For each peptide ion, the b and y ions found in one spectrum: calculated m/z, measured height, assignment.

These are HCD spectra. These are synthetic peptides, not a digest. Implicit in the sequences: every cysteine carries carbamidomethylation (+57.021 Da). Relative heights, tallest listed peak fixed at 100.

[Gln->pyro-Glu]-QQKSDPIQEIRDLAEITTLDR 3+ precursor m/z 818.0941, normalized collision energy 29
175.119 19 y1
240.098 3 b2
290.146 2 y2
368.193 4 b3
403.230 2 y3
455.225 9 b4
504.278 3 y4
570.252 42 b5
605.325 9 y5
651.854 4 y11++
653.841 2 b11++
708.396 21 y12++
711.355 8 b12++
718.409 9 y6
767.897 4 b13++
772.918 7 y13++
780.389 4 b7
803.415 7 b14++
836.947 15 y14++
847.452 12 y7
867.936 4 b15++
893.489 3 y15++
918.489 7 y8
924.479 5 b16++
942.015 100 y16++
999.529 22 y17++
1031.573 5 y9
1037.490 3 b9
1043.045 38 y18++
1107.092 4 y19++
1139.582 6 b20++

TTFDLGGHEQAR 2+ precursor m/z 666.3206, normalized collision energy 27
175.119 12 y1
203.103 31 b2
246.156 7 y2
434.225 24 y8++
465.198 38 b4
491.739 23 y9++
503.257 12 y4
565.273 90 y10++
615.797 27 y11++
635.304 13 b6
640.316 16 y5
697.338 25 y6
754.359 100 y7
867.443 31 y8
982.470 48 y9
1129.538 39 y10

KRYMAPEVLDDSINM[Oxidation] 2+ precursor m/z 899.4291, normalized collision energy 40
166.053 100 y1
280.096 44 y2
285.203 8 b2
393.180 4 y3
438.723 16 b7++
448.267 3 b3
488.258 10 b8++
544.800 3 b9++
579.307 10 b4
602.313 3 b10++
650.344 22 b5
659.827 5 b11++
876.440 43 b7
975.508 15 b8
1088.592 7 b9
1203.619 14 b10
1318.646 15 b11
1405.678 3 b12

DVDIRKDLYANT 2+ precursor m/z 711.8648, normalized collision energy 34
120.066 29 y1
215.103 98 b2
234.108 75 y2
305.146 15 y3
330.130 71 b3
412.711 11 y7++
421.722 35 b7++
478.264 20 b8++
547.304 22 y9++
559.796 16 b9++
595.314 33 b10++
599.315 33 b5
652.336 37 b11++
654.351 10 y11++
727.410 25 b6
842.437 100 b7
955.521 57 b8
980.516 8 y8
1118.584 61 b9
1189.621 62 b10
1208.627 24 y10

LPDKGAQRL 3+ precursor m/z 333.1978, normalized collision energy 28
288.203 3 y2
336.711 33 y6++
394.225 34 y7++
416.262 9 y3
433.746 11 b8++
442.751 84 y8++
487.299 12 y4
544.320 100 y5
672.415 43 y6
787.442 41 y7

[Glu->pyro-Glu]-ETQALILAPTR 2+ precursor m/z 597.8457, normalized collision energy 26
175.119 2 y1
341.146 36 b3
373.219 37 y3
412.183 100 b4
444.257 57 y4
525.267 69 b5
557.341 89 y5
638.351 31 b6
670.425 79 y6
751.435 7 b7
783.509 23 y7
822.472 1 b8
854.546 9 y8

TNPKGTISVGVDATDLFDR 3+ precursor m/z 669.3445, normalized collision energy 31
175.119 18 y1
221.126 3 b4++
290.146 6 y2
400.219 3 b8++
437.214 18 y3
441.246 8 b4
449.753 4 b9++
478.264 4 b10++
498.267 6 b5
527.798 2 b11++
550.298 33 y4
585.312 7 b12++
599.315 6 b6
620.830 2 b13++
665.325 36 y5
712.399 15 b7
766.373 59 y6
785.410 4 b16++
799.431 27 b8
837.410 49 y7
898.499 23 b9
952.437 100 y8
955.521 44 b10
1051.505 11 y9
1054.589 5 b11
1108.527 31 y10
1169.616 2 b12

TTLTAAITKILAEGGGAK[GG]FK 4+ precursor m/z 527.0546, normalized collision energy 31
147.113 24 y1
203.103 84 b2
294.181 46 y2
304.182 23 y4++
316.187 9 b3
332.692 32 y5++
361.203 51 y6++
389.714 34 y7++
417.234 11 b4
507.813 12 b10++
536.319 69 y3
559.309 19 b6
607.356 36 y4
664.378 53 y5
666.885 20 y12++
672.393 8 b7
717.409 64 y13++
721.399 55 y6
773.951 35 y14++
778.421 100 y7
809.470 63 y15++
844.988 78 y16++
895.512 45 y17++
907.463 27 y8
978.500 33 y9
1014.619 24 b10
1091.584 19 y10

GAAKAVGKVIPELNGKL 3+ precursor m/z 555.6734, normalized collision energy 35
129.066 39 b2
132.102 34 y1
200.103 16 b3
260.197 28 y2
317.218 44 y3
328.198 18 b4
342.214 25 b8++
385.724 40 y7++
391.748 100 b9++
399.235 59 b5
431.261 15 y4
442.266 2 y8++
448.290 55 b10++
496.816 3 b11++
498.303 82 b6
544.345 16 y5
555.325 52 b7
555.848 11 y10++
561.338 9 b12++
617.880 2 b13++
669.411 4 y13++
673.388 8 y6
683.420 65 b8
703.412 3 b15++
770.441 82 y7
782.488 67 b9
883.525 10 y8
895.572 34 b10
982.593 3 y9
1121.668 3 b12

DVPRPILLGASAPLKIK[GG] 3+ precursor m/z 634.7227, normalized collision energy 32
131.081 4 y1++
215.103 7 b2
261.156 12 y1
356.739 26 y5++
374.240 25 y2
452.784 6 b8++
468.257 6 b4
481.295 16 b9++
502.335 17 y3
516.814 4 b10++
615.419 10 y4
678.393 11 b6
712.472 100 y5
783.509 8 y6
791.477 41 b7
844.533 7 y15++
870.541 10 y7
904.561 22 b8
961.583 21 b9
998.599 12 y9
1032.620 14 b10
1119.652 6 b11
1190.689 11 b12

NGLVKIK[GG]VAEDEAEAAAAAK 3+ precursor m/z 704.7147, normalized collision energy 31
147.113 18 y1
172.072 56 b2
218.150 15 y2
285.156 100 b3
289.187 16 y3
360.224 21 y4
384.224 19 b4
431.261 21 y5
502.298 37 y6
512.319 4 b5
625.403 14 b6
631.341 46 y7
641.362 7 b11++
702.378 59 y8
741.402 3 b13++
744.370 13 y14++
800.912 6 y15++
831.421 32 y9
841.441 4 b15++
864.960 34 y16++
867.541 9 b7
914.494 47 y17++
946.448 51 y10
966.609 12 b8
971.036 5 y18++
999.547 12 y19++
1075.490 31 y11
1146.527 37 y12
1245.596 11 y13

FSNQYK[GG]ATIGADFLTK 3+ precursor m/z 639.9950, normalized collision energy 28
147.113 5 y1
235.108 8 b2
248.160 8 y2
349.151 2 b3
361.245 4 y3
432.745 3 y8++
441.709 2 b6++
477.209 8 b4
508.313 8 y4
527.751 4 b8++
623.340 7 y5
639.856 14 y11++
640.273 7 b5
648.323 3 b11++
694.377 12 y6
721.388 7 y12++
751.398 100 y7
785.417 3 y13++
842.439 5 y14++
864.483 33 y8
882.410 6 b6
885.955 4 y15++
953.448 5 b7
965.530 19 y9
1036.567 18 y10
1054.495 8 b8
1278.705 2 y11
1441.769 1 y12

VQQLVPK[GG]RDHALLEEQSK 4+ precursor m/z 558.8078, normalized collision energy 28
147.113 8 y1
228.134 35 b2
234.145 5 y2
356.193 9 b3
362.203 5 y3
491.246 6 y4
555.629 44 y13+++
588.651 16 y14+++
620.289 12 y5
626.346 22 y15+++
669.032 100 y16+++
711.719 19 y17+++
733.373 17 y6
832.939 81 y13++
846.457 11 y7
882.474 21 y14++
917.494 11 y8
939.016 7 y15++